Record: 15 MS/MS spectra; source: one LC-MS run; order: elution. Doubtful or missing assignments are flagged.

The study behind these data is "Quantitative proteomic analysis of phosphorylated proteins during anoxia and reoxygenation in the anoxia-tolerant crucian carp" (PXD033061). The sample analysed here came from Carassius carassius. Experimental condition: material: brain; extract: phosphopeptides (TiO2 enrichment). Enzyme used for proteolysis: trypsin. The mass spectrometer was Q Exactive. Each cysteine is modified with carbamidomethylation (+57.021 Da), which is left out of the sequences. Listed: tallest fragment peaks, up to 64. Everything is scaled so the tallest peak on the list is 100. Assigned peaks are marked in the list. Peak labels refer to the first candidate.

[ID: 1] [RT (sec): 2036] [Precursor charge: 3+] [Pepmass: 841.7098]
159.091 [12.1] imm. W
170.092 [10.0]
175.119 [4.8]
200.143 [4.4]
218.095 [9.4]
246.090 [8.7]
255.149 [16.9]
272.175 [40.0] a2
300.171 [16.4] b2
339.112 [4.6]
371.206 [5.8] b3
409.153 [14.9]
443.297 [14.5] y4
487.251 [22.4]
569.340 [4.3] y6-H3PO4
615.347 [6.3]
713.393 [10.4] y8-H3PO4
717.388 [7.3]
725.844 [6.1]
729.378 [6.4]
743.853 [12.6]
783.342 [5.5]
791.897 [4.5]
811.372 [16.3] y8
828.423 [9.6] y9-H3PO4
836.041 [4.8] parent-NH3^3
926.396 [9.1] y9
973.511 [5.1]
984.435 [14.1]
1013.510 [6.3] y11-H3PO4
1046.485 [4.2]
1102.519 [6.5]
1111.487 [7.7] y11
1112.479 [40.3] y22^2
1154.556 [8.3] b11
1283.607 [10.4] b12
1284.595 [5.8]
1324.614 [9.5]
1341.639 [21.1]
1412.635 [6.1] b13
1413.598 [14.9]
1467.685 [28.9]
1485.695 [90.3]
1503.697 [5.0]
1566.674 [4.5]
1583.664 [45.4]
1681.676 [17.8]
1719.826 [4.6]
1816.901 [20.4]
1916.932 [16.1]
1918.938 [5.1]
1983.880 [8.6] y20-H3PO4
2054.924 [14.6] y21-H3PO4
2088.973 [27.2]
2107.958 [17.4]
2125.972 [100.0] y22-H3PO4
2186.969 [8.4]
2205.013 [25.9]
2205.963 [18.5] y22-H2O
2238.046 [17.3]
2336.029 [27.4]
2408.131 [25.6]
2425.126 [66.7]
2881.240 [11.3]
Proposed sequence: WLAAGRPDESAEEGQDGSGS[+79.9663]PKAK
Reliability: 0.85
Other possibilities: something unlisted (0.15)
Molecular formula: C102H160N31O42P
Bonds covered: 8 of 23

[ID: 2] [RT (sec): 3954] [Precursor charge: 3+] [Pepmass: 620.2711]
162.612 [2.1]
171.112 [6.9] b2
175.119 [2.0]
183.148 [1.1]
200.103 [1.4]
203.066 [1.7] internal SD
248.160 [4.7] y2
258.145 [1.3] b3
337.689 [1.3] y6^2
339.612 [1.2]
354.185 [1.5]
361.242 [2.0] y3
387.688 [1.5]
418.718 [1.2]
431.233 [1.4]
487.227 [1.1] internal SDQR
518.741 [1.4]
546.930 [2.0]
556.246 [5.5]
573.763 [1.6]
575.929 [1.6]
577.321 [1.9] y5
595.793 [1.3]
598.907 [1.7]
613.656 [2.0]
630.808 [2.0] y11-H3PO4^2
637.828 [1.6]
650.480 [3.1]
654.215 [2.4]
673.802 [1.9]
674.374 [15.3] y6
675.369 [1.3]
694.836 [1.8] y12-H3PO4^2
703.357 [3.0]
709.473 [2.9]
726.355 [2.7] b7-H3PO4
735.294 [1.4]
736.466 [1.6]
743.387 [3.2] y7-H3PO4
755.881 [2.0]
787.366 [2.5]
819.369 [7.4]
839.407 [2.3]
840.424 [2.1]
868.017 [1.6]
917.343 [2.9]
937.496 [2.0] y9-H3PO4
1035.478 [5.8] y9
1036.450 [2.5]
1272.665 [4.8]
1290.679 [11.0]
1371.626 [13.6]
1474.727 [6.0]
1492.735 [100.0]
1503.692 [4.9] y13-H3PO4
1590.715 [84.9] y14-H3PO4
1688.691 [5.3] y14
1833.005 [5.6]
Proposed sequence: GISDQRS[+79.9663]PPS[+79.9663]PSELTK
Reliability: 0.99
Molecular formula: C71H121N21O33P2
Bonds covered: 7 of 15
Source protein: LOW QUALITY PROTEIN: protein bassoon (bsnb, A0A6P6QFA5)
Protein positions: 640-655

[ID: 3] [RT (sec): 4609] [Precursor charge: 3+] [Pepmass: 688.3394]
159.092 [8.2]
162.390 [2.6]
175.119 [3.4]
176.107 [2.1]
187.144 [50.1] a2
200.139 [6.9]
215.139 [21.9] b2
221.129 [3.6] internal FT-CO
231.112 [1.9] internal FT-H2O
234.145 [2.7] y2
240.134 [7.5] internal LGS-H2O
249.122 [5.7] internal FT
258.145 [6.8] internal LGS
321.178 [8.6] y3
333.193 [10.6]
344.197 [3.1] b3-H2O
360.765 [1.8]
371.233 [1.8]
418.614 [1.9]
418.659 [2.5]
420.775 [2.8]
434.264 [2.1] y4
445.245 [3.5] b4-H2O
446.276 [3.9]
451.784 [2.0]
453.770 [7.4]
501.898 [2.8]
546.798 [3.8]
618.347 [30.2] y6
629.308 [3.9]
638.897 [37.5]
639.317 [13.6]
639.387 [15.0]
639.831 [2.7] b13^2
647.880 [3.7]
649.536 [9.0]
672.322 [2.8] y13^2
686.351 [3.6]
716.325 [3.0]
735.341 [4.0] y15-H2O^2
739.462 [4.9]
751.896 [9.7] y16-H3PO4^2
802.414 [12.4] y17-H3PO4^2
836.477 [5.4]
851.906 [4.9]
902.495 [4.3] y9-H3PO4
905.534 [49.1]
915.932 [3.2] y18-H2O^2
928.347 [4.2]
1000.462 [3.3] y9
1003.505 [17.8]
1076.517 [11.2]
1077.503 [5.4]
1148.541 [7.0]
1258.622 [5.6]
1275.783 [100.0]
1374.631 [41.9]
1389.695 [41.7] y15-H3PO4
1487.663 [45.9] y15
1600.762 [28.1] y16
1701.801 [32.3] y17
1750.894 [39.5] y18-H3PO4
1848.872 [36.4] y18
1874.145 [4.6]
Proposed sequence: TLFTLGSGSQASKS[+79.9663]PSLSSK
Reliability: 0.85
Other possibilities: TLFTLGSGSQAS[+79.9663]KSPSLSSK (0.15)
The fragments leave the site open.
Molecular formula: C85H144N23O34P
Bonds covered: 11 of 19

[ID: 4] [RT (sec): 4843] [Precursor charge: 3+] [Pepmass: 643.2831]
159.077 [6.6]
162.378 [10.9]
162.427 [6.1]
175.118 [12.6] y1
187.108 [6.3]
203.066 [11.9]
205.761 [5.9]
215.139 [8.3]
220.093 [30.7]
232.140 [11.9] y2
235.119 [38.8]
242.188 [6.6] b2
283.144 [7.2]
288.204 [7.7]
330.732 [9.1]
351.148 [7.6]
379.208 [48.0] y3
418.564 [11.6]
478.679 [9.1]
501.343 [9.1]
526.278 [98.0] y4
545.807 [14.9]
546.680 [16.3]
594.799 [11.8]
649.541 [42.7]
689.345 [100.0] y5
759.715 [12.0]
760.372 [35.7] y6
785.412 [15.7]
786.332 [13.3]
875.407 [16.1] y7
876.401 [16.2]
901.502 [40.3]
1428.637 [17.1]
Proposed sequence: LKGS[+79.9663]HSSFEDAYFFGR
Reliability: 0.45
Other possibilities: LKGSHS[+79.9663]SFEDAYFFGR (0.25); LKGSHSS[+79.9663]FEDAYFFGR (0.25)
The fragments leave the site open.
Source protein: Ankyrin repeat and fibronectin type-III domain-containing protein 1 (ankfn1a, A0A6P6QJF5)
Protein positions: 393-408

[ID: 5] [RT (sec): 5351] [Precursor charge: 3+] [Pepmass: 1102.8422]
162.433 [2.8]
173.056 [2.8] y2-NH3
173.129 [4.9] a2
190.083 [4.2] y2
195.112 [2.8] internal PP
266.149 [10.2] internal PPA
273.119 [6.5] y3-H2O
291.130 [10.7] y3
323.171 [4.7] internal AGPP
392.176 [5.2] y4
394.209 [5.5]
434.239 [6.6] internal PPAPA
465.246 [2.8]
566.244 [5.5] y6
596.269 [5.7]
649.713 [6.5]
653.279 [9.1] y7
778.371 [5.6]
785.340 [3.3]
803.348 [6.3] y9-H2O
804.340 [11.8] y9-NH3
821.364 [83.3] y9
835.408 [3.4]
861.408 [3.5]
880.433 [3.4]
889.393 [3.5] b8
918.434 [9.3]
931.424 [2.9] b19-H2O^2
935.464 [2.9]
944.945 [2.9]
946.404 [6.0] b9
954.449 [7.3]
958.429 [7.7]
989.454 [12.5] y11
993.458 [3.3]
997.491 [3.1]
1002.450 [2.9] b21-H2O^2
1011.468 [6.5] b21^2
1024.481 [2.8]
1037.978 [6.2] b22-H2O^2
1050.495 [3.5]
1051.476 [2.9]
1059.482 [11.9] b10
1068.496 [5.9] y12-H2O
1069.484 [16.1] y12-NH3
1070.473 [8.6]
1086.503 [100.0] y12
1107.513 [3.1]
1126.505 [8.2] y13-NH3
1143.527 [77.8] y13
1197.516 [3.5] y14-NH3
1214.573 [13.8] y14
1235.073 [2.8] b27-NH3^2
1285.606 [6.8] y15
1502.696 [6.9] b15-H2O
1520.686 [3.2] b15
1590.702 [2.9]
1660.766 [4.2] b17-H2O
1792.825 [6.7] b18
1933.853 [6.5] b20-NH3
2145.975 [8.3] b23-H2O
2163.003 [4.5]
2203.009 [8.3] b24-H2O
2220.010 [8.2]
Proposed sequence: TVSS[+79.9663]PTHVGISSSSLSANSAAAAGPPAPASSSTTGN
Reliability: 0.55
Other possibilities: TVS[+79.9663]SPTHVGISSSSLSANSAAAAGPPAPASSSTTGN (0.10); T[+79.9663]VSSPTHVGISSSSLSANSAAAAGPPAPASSSTTGN (0.10); TVSSPT[+79.9663]HVGISSSSLSANSAAAAGPPAPASSSTTGN (0.05)
The fragments leave the site open.
Source protein: Calcium-transporting ATPase (LOC113111213, A0A6P6QE16)
Protein positions: 1145-1180

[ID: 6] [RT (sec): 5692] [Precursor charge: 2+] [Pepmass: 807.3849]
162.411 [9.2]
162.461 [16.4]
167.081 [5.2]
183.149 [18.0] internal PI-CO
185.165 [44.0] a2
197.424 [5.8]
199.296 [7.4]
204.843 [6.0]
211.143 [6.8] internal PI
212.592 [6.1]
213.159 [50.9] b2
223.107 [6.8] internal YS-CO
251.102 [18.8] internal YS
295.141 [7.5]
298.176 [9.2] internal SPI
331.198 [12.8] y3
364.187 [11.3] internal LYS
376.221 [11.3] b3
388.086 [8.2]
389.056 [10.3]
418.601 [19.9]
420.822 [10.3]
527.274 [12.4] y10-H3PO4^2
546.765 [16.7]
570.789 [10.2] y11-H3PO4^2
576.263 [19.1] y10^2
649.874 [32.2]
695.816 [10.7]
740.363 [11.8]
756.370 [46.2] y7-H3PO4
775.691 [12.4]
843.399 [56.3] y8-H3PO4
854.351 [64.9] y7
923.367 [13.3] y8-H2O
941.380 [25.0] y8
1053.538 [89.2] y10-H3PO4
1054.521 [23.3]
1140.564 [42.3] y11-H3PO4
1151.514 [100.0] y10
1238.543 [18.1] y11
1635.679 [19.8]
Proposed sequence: VLYSPISPCVS[+79.9663]PSK
Reliability: 0.90
Molecular formula: C69H113N16O24PS
Bonds covered: 6 of 13

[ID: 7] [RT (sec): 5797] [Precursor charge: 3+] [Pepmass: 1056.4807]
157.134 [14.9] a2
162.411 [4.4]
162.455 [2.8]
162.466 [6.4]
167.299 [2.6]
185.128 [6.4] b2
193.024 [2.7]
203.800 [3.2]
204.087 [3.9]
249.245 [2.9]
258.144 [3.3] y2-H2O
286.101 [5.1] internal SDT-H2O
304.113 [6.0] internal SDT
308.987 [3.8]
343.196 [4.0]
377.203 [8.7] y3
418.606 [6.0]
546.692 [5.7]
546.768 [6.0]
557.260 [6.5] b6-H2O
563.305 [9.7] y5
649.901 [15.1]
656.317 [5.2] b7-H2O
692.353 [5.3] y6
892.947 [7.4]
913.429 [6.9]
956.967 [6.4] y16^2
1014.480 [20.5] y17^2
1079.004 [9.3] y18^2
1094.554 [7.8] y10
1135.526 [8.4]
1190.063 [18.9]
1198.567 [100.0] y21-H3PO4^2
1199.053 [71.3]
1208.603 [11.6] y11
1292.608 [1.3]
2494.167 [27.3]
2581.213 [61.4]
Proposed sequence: ALSDTSVGS[+79.9663]LEDERQYQNTSTLESVTEK
Reliability: 0.80
Other possibilities: something unlisted (0.20)

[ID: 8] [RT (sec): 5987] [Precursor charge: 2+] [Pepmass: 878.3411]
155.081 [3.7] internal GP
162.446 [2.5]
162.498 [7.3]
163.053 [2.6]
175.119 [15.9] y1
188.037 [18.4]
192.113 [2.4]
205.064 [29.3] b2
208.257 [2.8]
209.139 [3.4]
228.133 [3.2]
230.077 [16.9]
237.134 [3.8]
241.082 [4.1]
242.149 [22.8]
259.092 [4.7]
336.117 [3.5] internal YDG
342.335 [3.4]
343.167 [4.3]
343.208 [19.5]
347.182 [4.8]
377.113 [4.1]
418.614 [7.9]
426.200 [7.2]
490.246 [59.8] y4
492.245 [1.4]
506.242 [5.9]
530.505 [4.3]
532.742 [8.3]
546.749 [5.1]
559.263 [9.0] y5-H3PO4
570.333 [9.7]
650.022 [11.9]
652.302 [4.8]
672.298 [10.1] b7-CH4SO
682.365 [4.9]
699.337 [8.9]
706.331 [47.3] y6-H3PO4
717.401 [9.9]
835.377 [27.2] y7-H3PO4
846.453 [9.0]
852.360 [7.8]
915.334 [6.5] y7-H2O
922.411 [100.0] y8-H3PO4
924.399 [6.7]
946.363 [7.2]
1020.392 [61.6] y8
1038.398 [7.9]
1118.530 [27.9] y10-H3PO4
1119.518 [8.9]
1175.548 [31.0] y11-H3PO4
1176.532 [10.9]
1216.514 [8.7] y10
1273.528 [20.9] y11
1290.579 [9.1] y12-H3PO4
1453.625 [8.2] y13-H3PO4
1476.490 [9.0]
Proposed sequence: GM[+15.9949]YDGPVSEFS[+79.9663]PMSR
Reliability: 0.99
Molecular formula: C71H107N18O28PS2
Bonds covered: 6 of 14

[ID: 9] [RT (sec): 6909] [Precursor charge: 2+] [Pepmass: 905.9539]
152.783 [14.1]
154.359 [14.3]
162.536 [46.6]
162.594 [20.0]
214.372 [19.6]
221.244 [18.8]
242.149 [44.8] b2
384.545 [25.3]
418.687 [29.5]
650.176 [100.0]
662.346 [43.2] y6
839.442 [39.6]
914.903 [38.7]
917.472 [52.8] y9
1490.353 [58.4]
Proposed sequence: LQASLTLS[+79.9663]PTGPPSFSK
Reliability: 0.30
Other possibilities: LQASLT[+79.9663]LSPTGPPSFSK (0.20); LQAS[+79.9663]LTLSPTGPPSFSK (0.10); something unlisted (0.40)
The fragments leave the site open.

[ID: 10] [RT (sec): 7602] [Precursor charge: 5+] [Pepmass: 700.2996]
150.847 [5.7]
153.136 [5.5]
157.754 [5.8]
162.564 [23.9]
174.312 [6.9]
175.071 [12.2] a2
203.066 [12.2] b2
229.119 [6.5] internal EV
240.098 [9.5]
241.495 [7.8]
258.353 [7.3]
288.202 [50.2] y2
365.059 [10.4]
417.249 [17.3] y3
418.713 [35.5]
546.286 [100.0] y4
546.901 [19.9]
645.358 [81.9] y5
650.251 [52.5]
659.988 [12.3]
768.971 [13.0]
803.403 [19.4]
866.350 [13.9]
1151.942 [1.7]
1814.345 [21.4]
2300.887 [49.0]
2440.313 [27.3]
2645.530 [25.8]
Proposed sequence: DSDDDEEVVHVDRDHFM[+15.9949]DEFFEQVEEIR
Reliability: 0.60
Other possibilities: something unlisted (0.40)

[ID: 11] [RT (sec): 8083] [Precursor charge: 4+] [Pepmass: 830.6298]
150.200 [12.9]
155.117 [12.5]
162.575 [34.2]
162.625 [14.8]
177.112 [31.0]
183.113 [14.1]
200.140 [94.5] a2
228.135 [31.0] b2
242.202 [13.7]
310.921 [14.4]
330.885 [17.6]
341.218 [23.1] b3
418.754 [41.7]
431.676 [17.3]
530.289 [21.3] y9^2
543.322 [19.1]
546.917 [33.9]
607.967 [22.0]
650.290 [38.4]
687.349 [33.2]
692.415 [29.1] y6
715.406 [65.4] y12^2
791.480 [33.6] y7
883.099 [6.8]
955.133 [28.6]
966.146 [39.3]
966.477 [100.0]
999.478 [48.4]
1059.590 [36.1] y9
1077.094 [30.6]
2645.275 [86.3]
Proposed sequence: NLLSS[+79.9663]PEGEDKATS[+79.9663]DADLKEHMVGIIFSR
Reliability: 0.25
Other possibilities: NLLSS[+79.9663]PEGEDKAT[+79.9663]SDADLKEHMVGIIFSR (0.10); NLLS[+79.9663]S[+79.9663]PEGEDKATSDADLKEHMVGIIFSR (0.10); NLLS[+79.9663]SPEGEDKATS[+79.9663]DADLKEHMVGIIFSR (0.05); something unlisted (0.50)
The fragments leave the site open.

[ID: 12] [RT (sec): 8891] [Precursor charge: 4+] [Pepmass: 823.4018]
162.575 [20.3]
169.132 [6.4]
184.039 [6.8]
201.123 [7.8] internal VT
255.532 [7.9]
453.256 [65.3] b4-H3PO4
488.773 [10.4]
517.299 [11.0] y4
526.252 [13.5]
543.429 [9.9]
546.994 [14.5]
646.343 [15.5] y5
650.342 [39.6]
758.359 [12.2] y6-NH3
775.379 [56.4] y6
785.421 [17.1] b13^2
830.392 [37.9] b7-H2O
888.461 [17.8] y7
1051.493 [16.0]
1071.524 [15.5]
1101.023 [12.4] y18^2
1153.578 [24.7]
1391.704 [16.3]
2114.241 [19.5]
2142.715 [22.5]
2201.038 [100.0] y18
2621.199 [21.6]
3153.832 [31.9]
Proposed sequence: RNS[+79.9663]LPVTIEPLRLPEDDDFDIEEELQK
Reliability: 0.90
Molecular formula: C140H225N36O53P
Bonds covered: 6 of 26
Source protein: Phosphatase and actin regulator 4 (LOC113119145, A0A6P6RG57)
Protein positions: 749-775

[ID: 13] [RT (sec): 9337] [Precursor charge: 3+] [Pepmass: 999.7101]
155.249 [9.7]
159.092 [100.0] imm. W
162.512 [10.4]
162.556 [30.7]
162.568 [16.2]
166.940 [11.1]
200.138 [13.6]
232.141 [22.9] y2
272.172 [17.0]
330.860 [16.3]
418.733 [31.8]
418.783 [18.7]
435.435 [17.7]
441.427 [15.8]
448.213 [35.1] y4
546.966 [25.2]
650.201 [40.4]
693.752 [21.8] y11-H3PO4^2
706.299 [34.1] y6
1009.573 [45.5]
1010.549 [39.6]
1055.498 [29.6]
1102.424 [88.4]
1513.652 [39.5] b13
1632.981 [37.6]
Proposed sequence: DSWGSFVDKNVYDWS[+79.9663]S[+79.9663]EEEETDGR
Reliability: 0.45
Other possibilities: something unlisted (0.55)

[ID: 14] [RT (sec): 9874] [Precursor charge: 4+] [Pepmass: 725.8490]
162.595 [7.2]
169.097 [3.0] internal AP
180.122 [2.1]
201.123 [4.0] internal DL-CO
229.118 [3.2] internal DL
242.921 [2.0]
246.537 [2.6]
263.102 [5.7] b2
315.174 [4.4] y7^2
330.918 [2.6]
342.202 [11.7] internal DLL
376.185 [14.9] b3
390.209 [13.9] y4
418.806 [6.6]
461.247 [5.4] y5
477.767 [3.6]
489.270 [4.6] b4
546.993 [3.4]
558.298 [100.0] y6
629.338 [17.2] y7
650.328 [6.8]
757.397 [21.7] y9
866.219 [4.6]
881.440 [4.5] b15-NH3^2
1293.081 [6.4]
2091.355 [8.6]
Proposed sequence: FDLLVELFQDEEKATS[+79.9663]PTGAAPATGGR
Reliability: 0.75
Other possibilities: FDLLVELFQDEEKAT[+79.9663]SPTGAAPATGGR (0.10); something unlisted (0.15)
The fragments leave the site open.
Source protein: Unconventional myosin-Va (LOC113061820, A0A6P6LTF3)
Protein positions: 585-611

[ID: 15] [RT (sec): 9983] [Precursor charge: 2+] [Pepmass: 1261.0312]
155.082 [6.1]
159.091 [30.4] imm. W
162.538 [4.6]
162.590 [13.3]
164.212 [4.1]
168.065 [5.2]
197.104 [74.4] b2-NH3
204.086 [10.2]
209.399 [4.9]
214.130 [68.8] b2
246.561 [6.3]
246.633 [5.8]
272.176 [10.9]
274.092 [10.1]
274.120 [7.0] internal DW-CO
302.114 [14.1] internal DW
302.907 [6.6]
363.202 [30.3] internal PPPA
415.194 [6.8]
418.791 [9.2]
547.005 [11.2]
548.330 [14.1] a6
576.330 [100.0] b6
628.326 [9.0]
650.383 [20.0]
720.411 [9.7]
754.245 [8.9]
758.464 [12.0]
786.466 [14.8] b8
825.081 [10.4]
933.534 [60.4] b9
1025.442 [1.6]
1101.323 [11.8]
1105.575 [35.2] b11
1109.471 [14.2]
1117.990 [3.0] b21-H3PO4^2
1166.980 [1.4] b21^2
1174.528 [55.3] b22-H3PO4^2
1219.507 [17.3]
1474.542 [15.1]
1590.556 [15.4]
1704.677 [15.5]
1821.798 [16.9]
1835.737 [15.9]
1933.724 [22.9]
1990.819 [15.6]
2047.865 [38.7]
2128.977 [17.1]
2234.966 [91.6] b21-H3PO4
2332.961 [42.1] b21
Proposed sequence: GRPPPAPLFGDDS[+79.9663]DDADDLDWLG
Reliability: 0.90
Molecular formula: C107H154N27O42P
Bonds covered: 6 of 22
Source protein: peptidylprolyl isomerase (fkbp15b, A0A6P6PWG4)
Protein positions: 1166-1188